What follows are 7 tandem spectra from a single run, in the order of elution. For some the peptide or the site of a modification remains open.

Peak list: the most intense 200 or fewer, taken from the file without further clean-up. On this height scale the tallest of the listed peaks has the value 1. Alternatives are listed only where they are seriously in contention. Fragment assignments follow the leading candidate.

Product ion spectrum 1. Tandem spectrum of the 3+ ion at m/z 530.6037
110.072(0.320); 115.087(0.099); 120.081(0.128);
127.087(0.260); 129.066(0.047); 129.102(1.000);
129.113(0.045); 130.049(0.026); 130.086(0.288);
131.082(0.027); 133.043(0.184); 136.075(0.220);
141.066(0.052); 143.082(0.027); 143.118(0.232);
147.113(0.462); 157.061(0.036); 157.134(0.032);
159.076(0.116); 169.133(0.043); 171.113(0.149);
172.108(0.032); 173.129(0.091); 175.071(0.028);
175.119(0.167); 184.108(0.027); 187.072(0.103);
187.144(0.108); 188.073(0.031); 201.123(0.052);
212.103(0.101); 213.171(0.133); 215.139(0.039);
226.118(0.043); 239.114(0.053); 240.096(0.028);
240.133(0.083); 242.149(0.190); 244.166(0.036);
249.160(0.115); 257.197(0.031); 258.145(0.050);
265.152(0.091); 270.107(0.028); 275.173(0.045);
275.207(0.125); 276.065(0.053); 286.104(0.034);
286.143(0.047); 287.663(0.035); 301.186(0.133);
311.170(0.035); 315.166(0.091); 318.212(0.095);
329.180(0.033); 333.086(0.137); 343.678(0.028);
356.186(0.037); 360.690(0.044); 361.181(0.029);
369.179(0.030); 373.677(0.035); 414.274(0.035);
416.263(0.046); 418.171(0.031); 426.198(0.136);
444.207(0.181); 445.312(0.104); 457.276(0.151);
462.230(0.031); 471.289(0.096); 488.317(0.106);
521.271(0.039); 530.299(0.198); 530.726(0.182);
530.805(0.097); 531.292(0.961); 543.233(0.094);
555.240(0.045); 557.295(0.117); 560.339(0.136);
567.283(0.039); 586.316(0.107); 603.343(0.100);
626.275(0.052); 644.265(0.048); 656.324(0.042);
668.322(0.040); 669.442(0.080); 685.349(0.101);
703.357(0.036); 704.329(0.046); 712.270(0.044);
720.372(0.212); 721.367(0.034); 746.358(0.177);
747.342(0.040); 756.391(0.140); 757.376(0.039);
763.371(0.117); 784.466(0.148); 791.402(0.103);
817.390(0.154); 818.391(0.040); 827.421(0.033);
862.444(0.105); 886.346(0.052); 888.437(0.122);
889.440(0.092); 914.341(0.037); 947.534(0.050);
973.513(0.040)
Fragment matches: 147.113 [y1], 318.212 [y2], 488.317 [y4], 603.343 [y5], 763.371 [y6], 187.072 [b2], 315.166 [b3], 444.207 [b4], 557.295 [b5], 685.349 [b6], 756.391 [b7], 827.421 [b8], 129.102 [y1-H2O], 130.086 [y1-NH3], 301.186 [y2-NH3], 414.274 [y3-NH3], 471.289 [y4-NH3], 586.316 [y5-NH3], 746.358 [y6-NH3], 373.677 [y6-NH3^2], 817.390 [y7-NH3], 426.198 [b4-H2O], 668.322 [b6-NH3], 543.233 [b10-NH3^2], 159.076 [a2], 333.086 [int(C[Carbamidomethyl]DG)], 133.043 [Imm-C(cam)], 188.073 [b2 13C], 818.391 [y7-NH3 13C]
Peptide: ADKEIQAAC[Carbamidomethyl]DGLK[Carbamyl]K (0.85)

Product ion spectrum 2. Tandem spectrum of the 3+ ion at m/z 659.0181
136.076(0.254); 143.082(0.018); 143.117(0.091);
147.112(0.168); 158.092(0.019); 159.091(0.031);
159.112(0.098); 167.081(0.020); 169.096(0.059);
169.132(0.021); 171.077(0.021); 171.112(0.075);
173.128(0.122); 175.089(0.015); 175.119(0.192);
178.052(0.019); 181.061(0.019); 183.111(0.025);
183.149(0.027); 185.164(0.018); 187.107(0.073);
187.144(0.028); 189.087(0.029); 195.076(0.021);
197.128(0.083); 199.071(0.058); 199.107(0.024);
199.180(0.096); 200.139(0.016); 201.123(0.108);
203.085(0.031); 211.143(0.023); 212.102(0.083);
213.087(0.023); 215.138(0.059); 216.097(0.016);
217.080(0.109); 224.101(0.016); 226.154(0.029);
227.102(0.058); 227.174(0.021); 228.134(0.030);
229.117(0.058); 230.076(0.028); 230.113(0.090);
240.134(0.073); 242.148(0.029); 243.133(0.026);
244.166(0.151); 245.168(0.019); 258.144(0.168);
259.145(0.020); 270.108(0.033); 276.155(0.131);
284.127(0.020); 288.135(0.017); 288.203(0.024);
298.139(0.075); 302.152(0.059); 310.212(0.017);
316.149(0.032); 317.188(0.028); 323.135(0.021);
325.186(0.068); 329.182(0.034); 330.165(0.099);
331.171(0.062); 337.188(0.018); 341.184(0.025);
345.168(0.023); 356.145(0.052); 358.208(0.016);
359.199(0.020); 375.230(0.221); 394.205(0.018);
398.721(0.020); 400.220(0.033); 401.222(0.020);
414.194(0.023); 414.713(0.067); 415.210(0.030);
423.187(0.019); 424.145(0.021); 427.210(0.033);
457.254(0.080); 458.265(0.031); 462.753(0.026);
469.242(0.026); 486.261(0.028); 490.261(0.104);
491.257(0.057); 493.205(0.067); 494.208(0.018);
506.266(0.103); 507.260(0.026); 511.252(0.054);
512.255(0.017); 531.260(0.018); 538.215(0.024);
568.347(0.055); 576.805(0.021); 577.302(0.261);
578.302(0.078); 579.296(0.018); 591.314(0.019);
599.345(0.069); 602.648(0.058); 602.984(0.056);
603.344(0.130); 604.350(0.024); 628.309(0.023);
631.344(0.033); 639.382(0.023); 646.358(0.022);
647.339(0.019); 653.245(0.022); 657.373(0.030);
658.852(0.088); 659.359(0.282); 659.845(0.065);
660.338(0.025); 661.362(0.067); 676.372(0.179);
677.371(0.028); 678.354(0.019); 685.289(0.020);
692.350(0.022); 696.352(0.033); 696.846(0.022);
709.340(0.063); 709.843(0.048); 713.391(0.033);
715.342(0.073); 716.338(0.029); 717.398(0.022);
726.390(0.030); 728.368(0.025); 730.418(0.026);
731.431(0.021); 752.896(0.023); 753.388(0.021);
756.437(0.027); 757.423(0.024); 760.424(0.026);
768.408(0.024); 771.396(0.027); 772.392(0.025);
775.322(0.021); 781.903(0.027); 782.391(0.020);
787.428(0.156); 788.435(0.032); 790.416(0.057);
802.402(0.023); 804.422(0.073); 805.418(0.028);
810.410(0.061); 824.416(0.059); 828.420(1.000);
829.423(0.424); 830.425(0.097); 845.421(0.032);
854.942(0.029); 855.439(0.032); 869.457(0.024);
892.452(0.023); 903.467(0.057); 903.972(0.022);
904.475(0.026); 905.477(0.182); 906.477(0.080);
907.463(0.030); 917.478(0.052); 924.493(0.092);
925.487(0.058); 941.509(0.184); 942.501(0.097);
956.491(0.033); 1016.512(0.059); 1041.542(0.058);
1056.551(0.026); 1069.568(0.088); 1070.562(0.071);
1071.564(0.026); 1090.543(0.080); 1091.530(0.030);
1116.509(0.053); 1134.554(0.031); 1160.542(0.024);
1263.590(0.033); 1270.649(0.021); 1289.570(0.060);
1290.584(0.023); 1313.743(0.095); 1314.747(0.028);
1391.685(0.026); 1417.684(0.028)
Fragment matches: 147.112 [y1], 276.155 [y2], 375.230 [y3], 506.266 [y4], 577.302 [y5], 676.372 [y6], 804.422 [y7], 905.477 [y8], 201.123 [b2], 486.261 [b4], 599.345 [b5], 713.391 [b7], 828.420 [b8], 414.713 [b8^2], 941.509 [b9], 1069.568 [b10], 258.144 [y2-H2O], 394.205 [y7-NH3^2], 1016.512 [y9-NH3], 183.111 [b2-H2O], 469.242 [b4-NH3], 810.410 [b8-H2O], 924.493 [b9-NH3], 576.805 [b11-H2O^2], 726.390 [b14-NH3^2], 173.128 [a2], 143.117 [int(LG-CO)], 171.112 [int(LG)], 175.089 [int(AM-CO)], 200.139 [int(QV-CO)], 203.085 [int(AM)], 212.102 [int(QT-H2O)], 215.138 [int(EL-CO)], 228.134 [int(QV)], 229.117 [int(DL)], 230.076 [int(GGD)], 230.113 [int(QT)], 242.148 [int(LQ)], 243.133 [int(EL)], 302.152 [int(VAM)], 329.182 [int(TQV)], 400.220 [int(TQVA)], 401.222 [int(VAMV)], 259.145 [y2-H2O 13C], 578.302 [y5 13C], 677.371 [y6 13C], 829.423 [b8 13C], 830.425 [b8 13C2], 906.477 [y8 13C]
Peptide: LSRELGGDLQTQVAMVEK via the M+1 peak (0.99)

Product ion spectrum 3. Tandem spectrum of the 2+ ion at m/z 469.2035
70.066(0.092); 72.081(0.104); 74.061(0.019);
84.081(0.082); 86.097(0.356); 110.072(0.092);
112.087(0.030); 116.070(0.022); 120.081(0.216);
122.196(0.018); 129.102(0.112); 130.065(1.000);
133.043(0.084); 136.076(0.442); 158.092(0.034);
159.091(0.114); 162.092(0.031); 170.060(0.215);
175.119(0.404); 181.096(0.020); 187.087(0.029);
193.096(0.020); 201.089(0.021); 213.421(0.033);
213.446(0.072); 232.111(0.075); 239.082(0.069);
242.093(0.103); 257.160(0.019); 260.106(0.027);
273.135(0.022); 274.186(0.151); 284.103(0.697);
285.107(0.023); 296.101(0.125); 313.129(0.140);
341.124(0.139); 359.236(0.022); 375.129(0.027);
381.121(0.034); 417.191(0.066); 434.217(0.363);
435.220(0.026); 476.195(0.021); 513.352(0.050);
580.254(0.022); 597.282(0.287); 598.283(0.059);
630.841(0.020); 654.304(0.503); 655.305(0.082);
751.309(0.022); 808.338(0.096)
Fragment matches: 175.119 [y1], 274.186 [y2], 434.217 [y3], 597.282 [y4], 654.304 [y5], 751.309 [y6], 284.103 [b2], 341.124 [b3], 158.092 [y1-NH3], 257.160 [y2-NH3], 417.191 [y3-NH3], 580.254 [y4-NH3], 313.129 [a3], 232.111 [int(C[Carbamidomethyl]V-CO)], 260.106 [int(C[Carbamidomethyl]V)], 381.121 [int(GYC[Carbamidomethyl])], 72.081 [Imm-V], 112.087 [Imm-R-NH3], 133.043 [Imm-C(cam)], 136.076 [Imm-Y], 159.091 [Imm-W], 285.107 [b2 13C], 435.220 [y3 13C], 598.283 [y4 13C], 655.305 [y5 13C]
Peptide: WN[Ammonia-loss]GYC[Carbamidomethyl]VR (0.75)

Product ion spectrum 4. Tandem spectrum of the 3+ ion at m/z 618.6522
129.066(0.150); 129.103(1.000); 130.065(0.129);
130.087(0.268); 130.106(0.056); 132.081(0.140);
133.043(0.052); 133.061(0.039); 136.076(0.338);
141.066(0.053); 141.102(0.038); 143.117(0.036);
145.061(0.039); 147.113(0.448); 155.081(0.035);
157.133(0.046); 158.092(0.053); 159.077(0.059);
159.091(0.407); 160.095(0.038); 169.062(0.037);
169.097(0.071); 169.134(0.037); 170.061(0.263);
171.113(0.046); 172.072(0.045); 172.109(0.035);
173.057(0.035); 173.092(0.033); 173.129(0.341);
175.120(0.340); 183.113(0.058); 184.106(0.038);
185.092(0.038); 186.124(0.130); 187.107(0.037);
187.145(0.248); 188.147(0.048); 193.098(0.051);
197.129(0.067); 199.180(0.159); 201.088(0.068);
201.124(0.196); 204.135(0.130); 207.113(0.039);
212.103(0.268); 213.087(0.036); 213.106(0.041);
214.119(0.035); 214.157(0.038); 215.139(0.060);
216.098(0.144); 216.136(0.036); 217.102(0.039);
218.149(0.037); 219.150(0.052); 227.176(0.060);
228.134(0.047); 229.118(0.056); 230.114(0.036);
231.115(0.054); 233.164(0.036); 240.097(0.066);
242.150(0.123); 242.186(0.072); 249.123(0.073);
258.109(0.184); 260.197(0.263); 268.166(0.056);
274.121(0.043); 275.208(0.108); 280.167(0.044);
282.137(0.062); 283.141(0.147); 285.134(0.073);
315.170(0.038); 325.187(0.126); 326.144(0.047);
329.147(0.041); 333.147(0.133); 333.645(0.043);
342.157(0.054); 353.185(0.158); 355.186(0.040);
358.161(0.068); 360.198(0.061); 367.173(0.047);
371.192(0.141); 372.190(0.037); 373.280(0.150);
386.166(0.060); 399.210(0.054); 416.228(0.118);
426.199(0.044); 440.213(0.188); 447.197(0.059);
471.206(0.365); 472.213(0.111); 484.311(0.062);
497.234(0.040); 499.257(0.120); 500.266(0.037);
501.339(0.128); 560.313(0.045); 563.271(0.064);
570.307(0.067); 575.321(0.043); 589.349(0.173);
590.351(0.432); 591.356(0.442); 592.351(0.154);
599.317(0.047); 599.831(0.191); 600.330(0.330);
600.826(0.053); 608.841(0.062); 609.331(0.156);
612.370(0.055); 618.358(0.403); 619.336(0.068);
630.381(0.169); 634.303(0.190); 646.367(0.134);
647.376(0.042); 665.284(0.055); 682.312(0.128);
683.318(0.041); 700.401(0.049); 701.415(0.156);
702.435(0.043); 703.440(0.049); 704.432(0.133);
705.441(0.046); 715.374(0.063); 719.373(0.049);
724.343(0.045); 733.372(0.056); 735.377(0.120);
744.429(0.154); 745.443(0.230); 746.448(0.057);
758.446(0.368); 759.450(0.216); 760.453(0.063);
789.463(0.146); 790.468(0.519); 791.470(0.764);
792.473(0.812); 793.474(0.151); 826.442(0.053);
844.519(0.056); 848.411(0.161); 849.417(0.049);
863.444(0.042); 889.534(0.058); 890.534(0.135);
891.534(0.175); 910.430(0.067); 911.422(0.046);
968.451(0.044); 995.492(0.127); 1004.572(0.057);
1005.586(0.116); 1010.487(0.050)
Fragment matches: 147.113 [y1], 275.208 [y2], 646.367 [y5], 745.443 [y6], 844.519 [y7], 186.124 [b2], 416.228 [b4], 563.271 [b5], 282.137 [b5^2], 634.303 [b6], 733.372 [b7], 848.411 [b8], 129.103 [y1-H2O], 130.087 [y1-NH3], 169.097 [b2-NH3], 268.166 [b3-NH3], 399.210 [b4-NH3], 570.307 [b6-CH4SO], 715.374 [b7-H2O], 133.043 [Imm-C(cam)], 130.106 [y1-H2O 13C], 647.376 [y5 13C], 746.448 [y6 13C], 849.417 [b8 13C]
Peptide: KGVMM[Oxidation]AVDC[Carbamidomethyl]VVEELKK via the M+2 peak (0.80); alternatively KGVM[Oxidation]MAVDC[Carbamidomethyl]VVEELKK via the M+2 peak (0.05)
Positional isomers that this scan does not fully resolve.
Apparently also in the isolation window: WFHPNIDGQGAEQLLK [z=3] - 260.197 [y2], 373.280 [y3], 501.339 [y4], 630.381 [y5], 682.312 [b5], 701.415 [y6], 758.446 [y7]

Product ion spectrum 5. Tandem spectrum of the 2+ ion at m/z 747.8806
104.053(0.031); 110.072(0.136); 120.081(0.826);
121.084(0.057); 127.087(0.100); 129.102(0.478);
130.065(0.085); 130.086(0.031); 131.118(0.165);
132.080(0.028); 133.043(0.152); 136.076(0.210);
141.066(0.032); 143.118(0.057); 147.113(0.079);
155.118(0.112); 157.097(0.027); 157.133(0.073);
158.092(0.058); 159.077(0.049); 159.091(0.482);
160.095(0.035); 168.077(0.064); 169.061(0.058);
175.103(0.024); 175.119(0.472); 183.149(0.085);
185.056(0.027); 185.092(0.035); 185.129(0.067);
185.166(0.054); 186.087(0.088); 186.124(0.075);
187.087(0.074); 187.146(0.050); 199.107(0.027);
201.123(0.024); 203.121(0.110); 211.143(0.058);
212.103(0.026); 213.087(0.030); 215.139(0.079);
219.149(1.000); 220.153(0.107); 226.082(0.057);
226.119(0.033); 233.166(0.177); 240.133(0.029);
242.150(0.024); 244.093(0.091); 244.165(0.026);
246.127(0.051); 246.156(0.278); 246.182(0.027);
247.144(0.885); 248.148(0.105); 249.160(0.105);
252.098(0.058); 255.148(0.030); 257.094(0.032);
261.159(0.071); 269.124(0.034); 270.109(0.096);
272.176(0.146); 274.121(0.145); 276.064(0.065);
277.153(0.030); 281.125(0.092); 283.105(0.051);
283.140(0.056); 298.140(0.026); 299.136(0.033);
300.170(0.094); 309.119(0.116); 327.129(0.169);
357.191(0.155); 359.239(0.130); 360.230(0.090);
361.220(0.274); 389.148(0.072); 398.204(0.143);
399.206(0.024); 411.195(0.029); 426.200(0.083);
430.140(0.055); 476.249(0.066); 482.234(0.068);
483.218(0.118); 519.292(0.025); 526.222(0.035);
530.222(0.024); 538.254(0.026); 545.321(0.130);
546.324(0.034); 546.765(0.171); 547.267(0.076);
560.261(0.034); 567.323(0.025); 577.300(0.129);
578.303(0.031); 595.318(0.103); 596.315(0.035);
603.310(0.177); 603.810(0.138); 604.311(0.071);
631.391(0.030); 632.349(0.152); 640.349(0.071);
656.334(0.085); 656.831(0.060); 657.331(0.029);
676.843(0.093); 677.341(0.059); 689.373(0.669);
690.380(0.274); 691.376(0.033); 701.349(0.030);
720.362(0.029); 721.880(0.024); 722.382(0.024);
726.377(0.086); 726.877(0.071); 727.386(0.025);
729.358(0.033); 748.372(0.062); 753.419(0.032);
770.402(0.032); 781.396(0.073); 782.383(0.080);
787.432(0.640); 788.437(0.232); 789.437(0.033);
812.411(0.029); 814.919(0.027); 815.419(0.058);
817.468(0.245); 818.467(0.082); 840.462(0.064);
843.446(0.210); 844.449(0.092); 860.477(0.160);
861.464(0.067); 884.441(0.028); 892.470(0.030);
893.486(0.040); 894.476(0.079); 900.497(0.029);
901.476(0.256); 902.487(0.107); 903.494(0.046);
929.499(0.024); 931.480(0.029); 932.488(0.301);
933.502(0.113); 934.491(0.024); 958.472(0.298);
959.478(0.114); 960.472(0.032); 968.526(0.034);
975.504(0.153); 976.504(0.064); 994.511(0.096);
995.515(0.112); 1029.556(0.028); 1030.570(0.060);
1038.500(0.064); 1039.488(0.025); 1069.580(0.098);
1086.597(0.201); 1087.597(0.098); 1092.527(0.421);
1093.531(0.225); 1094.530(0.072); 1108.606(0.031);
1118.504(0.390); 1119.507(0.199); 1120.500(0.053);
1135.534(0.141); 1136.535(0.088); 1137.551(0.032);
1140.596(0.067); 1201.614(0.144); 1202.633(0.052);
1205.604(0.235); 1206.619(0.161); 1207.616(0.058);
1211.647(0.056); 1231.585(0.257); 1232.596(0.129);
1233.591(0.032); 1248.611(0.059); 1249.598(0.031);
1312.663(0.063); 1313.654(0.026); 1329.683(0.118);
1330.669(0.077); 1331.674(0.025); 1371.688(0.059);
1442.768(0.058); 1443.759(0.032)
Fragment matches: 175.119 [y1], 246.156 [y2], 359.239 [y3], 545.321 [y4], 632.349 [y5], 689.373 [y6], 860.477 [y7], 975.504 [y8], 1135.534 [y9], 1248.611 [y10], 247.144 [b2], 360.230 [b3], 1249.598 [b10], 158.092 [y1-NH3], 843.446 [y7-NH3], 958.472 [y8-NH3], 1118.504 [b9-H2O], 1231.585 [b10-H2O], 219.149 [a2], 157.133 [int(IA-CO)], 185.129 [int(IA)], 233.166 [int(FL-CO)], 246.127 [int(LC[Carbamidomethyl]-CO)], 261.159 [int(FL)], 272.176 [int(WI-CO)], 274.121 [int(LC[Carbamidomethyl])], 276.064 [int(C[Carbamidomethyl]D)], 300.170 [int(WI)], 389.148 [int(LC[Carbamidomethyl]D)], 120.081 [Imm-F], 133.043 [Imm-C(cam)], 159.091 [Imm-W], 121.084 [Imm-F 13C], 160.095 [Imm-W 13C], 220.153 [a2 13C], 248.148 [b2 13C], 546.324 [y4 13C], 690.380 [y6 13C], 844.449 [y7-NH3 13C], 959.478 [y8-NH3 13C], 976.504 [y8 13C], 1119.507 [b9-H2O 13C], 1136.535 [y9 13C], 1232.596 [b10-H2O 13C], 1233.591 [b10-H2O 13C2]
Peptide: VFLC[Carbamidomethyl]DK[Carbamyl]GSWIAR (0.80); alternatively [Carbamyl]-VFLC[Carbamidomethyl]DKGSWIAR (0.10)
Positional isomers that this scan does not fully resolve.

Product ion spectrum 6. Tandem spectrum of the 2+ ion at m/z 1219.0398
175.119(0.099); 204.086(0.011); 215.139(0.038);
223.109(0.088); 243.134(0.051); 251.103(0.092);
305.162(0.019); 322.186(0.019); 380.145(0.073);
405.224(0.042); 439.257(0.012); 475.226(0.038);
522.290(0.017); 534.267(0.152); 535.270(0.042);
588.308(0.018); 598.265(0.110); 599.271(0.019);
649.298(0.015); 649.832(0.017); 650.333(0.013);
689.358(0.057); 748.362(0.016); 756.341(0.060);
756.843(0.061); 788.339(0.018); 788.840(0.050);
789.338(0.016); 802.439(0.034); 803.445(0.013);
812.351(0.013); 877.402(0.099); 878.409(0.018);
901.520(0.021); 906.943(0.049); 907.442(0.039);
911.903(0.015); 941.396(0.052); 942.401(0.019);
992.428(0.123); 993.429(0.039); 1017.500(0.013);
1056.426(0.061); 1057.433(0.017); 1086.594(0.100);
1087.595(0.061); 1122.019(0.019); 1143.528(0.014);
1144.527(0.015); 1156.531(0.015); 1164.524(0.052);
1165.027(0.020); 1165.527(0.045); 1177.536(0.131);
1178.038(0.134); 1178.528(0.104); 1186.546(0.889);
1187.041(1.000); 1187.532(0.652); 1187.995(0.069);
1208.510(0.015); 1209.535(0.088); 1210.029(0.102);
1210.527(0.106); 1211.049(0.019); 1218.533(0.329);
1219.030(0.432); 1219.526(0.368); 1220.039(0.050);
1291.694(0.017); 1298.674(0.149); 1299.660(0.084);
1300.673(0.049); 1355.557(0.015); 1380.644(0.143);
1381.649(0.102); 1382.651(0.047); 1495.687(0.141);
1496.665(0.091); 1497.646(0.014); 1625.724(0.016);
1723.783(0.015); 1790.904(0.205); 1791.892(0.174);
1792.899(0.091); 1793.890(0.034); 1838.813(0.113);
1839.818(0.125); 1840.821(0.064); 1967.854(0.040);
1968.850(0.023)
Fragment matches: 175.119 [y1], 322.186 [y2], 598.265 [y4], 812.351 [y6], 941.396 [y7], 1056.426 [y8], 788.339 [y12^2], 243.134 [b2], 689.358 [b6], 1017.500 [b9], 1380.644 [b12], 1495.687 [b13], 1723.783 [b15], 1838.813 [b16], 1967.854 [b17], 305.162 [y2-NH3], 405.224 [y3-CH4SO], 534.267 [y4-CH4SO], 649.298 [y5-CH4SO], 748.362 [y6-CH4SO], 877.402 [y7-CH4SO], 992.428 [y8-CH4SO], 1208.510 [y10-CH4SO], 756.341 [y12-CH4SO^2], 439.257 [b4-H2O], 215.139 [a2], 1186.546 [p-CH4SO^2], 1209.535 [p-H2O^2], 1218.533 [p^2], 535.270 [y4-CH4SO 13C], 599.271 [y4 13C], 756.843 [y12-CH4SO^2 13C], 788.840 [y12^2 13C], 789.338 [y12^2 13C2], 878.409 [y7-CH4SO 13C], 942.401 [y7 13C], 993.429 [y8-CH4SO 13C], 1057.433 [y8 13C], 1187.041 [p-CH4SO^2 13C], 1187.532 [p-CH4SO^2 13C2], 1210.029 [p-H2O^2 13C], 1210.527 [p-H2O^2 13C2], 1219.030 [p^2 13C], 1219.526 [p^2 13C2], 1381.649 [b12 13C], 1382.651 [b12 13C2], 1839.818 [b16 13C], 1840.821 [b16 13C2], 1968.850 [b17 13C]
Peptide: ELLTTMGDRFTDDEVDEM[Oxidation]FR via the M+1 peak (0.99)

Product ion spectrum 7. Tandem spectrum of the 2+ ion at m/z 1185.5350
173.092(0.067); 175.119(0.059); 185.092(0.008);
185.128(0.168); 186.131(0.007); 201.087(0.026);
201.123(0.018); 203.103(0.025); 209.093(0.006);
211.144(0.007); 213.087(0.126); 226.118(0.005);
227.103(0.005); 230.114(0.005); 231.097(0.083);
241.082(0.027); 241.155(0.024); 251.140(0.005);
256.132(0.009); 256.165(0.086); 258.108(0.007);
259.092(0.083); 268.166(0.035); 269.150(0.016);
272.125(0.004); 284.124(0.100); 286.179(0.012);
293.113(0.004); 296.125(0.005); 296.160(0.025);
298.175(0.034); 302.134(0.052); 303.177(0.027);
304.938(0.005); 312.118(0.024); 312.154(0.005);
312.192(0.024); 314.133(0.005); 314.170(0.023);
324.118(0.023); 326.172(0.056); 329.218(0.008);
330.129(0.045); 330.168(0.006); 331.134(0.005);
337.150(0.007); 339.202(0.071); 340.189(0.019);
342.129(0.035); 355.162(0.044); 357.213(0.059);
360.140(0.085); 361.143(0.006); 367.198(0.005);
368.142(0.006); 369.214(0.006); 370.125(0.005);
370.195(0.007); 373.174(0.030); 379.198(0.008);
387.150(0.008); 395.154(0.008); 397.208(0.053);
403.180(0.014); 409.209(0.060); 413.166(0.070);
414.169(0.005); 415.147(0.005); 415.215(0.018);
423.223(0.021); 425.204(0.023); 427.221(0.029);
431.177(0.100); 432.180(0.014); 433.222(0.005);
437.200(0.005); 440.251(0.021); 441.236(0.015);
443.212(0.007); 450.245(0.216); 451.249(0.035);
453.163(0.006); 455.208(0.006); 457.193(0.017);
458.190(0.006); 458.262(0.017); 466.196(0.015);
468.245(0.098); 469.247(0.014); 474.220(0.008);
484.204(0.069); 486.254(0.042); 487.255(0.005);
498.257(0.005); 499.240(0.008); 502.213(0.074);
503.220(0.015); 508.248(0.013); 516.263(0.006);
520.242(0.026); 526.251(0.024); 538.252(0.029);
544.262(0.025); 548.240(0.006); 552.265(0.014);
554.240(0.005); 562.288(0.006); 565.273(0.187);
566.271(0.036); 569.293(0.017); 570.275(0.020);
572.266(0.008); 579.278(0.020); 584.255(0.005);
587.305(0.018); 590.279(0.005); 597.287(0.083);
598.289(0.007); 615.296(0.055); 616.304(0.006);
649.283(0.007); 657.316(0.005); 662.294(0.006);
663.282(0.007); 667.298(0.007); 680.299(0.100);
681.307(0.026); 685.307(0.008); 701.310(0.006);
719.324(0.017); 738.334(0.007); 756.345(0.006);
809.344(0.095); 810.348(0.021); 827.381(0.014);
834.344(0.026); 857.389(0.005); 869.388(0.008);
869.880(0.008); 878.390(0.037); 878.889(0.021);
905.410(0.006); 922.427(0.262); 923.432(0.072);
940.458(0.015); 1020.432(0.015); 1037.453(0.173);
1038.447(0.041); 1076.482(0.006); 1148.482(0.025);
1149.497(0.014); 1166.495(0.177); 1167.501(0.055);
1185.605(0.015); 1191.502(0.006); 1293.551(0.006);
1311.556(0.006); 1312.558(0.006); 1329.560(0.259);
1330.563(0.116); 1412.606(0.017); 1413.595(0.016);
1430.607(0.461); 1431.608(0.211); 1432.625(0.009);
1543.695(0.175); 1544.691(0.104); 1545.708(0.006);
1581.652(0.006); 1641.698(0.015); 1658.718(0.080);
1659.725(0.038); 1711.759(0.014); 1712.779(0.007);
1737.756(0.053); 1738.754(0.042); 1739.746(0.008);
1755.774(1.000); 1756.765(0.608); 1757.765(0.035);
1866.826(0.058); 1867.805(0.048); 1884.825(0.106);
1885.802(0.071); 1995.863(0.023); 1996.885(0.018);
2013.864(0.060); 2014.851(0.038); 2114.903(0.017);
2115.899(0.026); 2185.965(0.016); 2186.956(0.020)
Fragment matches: 175.119 [y1], 303.177 [y2], 450.245 [y3], 565.273 [y4], 680.299 [y5], 809.344 [y6], 922.427 [y7], 1037.453 [y8], 1166.495 [y9], 1329.560 [y10], 1430.607 [y11], 1543.695 [y12], 1658.718 [y13], 1755.774 [y14], 878.390 [y14^2], 1884.825 [y15], 2013.864 [y16], 2114.903 [y17], 185.128 [b2], 256.165 [b3], 357.213 [b4], 486.254 [b5], 615.296 [b6], 827.381 [b8], 940.458 [b9], 433.222 [y3-NH3], 662.294 [y5-H2O], 1020.432 [y8-NH3], 1148.482 [y9-H2O], 1311.556 [y10-H2O], 1412.606 [y11-H2O], 1641.698 [y13-NH3], 1737.756 [y14-H2O], 869.388 [y14-H2O^2], 869.880 [y14-NH3^2], 1995.863 [y16-H2O], 339.202 [b4-H2O], 468.245 [b5-H2O], 597.287 [b6-H2O], 329.218 [a4], 458.262 [a5], 587.305 [a6], 173.092 [int(AT)], 185.092 [int(PD-CO)], 203.103 [int(TE-CO)], 209.093 [int(EP-H2O)], 213.087 [int(PD)], 227.103 [int(EP)], 231.097 [int(TE)], 241.082 [int(EE-H2O)], 259.092 [int(EE)], 268.166 [int(IAT-H2O)], 284.124 [int(ATE-H2O)], 286.179 [int(IAT)], 293.113 [int(YE)], 302.134 [int(ATE)], 312.154 [int(DIT-H2O)], 324.118 [int(EPD-H2O)], 326.172 [int(PDI)], 330.168 [int(DIT)], 342.129 [int(EPD)], 360.140 [int(TEE)], 427.221 [int(PDIT)], 431.177 [int(ATEE)], 457.193 [int(TEEP)], 590.279 [int(PDITY)], 719.324 [int(PDITYE)], 186.131 [b2 13C], 361.143 [int(TEE) 13C], 432.180 [int(ATEE) 13C], 451.249 [y3 13C], 469.247 [b5-H2O 13C], 487.255 [b5 13C], 598.289 [b6-H2O 13C], 616.304 [b6 13C], 681.307 [y5 13C], 810.348 [y6 13C], 878.889 [y14^2 13C], 923.432 [y7 13C], 1167.501 [y9 13C], 1312.558 [y10-H2O 13C], 1330.563 [y10 13C], 1431.608 [y11 13C], 1544.691 [y12 13C], 1659.725 [y13 13C], 1738.754 [y14-H2O 13C], 1739.746 [y14-H2O 13C2], 1756.765 [y14 13C], 1757.765 [y14 13C2], 2014.851 [y16 13C], 2115.899 [y17 13C]
Peptide: AIATEEPDITYEDLEDDFQR (0.99)

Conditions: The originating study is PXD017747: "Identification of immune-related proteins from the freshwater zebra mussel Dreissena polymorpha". Sample source (organism): Dreissena polymorpha. Protease for the digest: trypsin. MS instrument: Q Exactive HF.